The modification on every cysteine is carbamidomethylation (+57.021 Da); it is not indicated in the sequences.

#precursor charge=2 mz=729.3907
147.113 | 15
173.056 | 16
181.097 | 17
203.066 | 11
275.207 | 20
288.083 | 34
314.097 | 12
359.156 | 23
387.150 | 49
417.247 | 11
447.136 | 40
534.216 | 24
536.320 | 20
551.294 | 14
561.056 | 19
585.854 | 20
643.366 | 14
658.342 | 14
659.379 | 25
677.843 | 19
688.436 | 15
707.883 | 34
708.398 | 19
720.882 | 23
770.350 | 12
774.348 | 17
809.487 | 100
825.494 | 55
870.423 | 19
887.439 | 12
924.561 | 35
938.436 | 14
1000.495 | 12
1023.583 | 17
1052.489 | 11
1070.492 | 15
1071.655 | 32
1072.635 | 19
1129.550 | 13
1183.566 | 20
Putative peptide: [+43.0058]-EDVFVHQTAIKK (confidence 99%)
Mods: carbamylation on the N-terminus; Theoretical neutral mass: 1456.7674 Da; Precursor error: -0.4 ppm; Intensity explained: 46%; Order not shown by the fragments: Q7-A9
Peak annotations: 147.113 y1, 173.056 b1, 275.207 y2, 288.083 b2, 359.156 a3, 387.150 b3, 534.216 b4, 536.320 y9 2+, 585.854 y10 2+, 643.366 y11 2+, 688.436 y6, 720.882 precursor-NH3 2+, 770.350 b6, 825.494 y7, 924.561 y8, 1052.489 b9-H2O, 1070.492 b9, 1183.566 b10

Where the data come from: The analysed material came from Homo sapiens. Conditions of this sample: strain: NB4; material: cells; medium: RPMI-1640; method: label-free nanoLC-MS/MS, Q Exactive, Top10 HCD. Digestion enzyme: trypsin. Fragmentation | HCD.